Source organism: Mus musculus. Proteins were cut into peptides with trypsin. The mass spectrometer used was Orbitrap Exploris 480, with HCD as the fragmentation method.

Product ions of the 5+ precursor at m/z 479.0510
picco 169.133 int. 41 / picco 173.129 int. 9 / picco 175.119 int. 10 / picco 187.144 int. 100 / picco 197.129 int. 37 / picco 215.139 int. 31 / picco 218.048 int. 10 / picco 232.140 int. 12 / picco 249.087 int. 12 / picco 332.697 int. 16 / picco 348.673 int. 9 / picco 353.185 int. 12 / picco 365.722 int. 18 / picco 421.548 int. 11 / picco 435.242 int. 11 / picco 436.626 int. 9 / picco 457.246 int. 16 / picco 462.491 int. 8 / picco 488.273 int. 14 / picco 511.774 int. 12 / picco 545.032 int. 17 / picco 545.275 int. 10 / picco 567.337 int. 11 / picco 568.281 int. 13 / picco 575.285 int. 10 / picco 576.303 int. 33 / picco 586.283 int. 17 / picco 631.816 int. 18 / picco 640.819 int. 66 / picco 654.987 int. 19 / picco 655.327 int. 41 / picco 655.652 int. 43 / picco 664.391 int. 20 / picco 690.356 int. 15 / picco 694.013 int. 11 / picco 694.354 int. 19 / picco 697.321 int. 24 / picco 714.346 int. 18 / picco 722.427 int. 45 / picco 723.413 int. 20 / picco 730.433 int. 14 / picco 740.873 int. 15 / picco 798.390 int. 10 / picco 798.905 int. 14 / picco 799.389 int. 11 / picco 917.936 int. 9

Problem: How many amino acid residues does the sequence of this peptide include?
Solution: It contains 21 residues.

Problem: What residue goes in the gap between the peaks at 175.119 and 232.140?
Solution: The gap comes to 57.021. The residue that fits is glycine (G), residue mass 57.021.

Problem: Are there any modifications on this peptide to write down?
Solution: No, nothing to report.

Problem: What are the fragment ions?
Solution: y1 at 175.119, y2 at 232.140, y9(2+) at 511.774, y10(2+) at 576.303, y11(2+) at 640.819, y12(2+) at 690.356, y13(2+) at 740.873, y14(2+) at 798.390, y15(3+) at 575.285, y18(3+) at 694.013, b2 at 215.139, y4-NH3 at 457.246, y11-H2O(2+) at 631.816, b2-H2O at 197.129, a2 at 187.144, y18(3+) isotope at 694.354

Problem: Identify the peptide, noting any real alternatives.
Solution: TLPVQEKDTVEESARPHLEGR, very strong

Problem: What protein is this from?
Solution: NADH:ubiquinone oxidoreductase core subunit V3 (Ndufv3, Q3U422), residues 378 to 398.

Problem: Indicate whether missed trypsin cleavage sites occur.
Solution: 1 found, after K7.

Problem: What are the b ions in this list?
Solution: b2.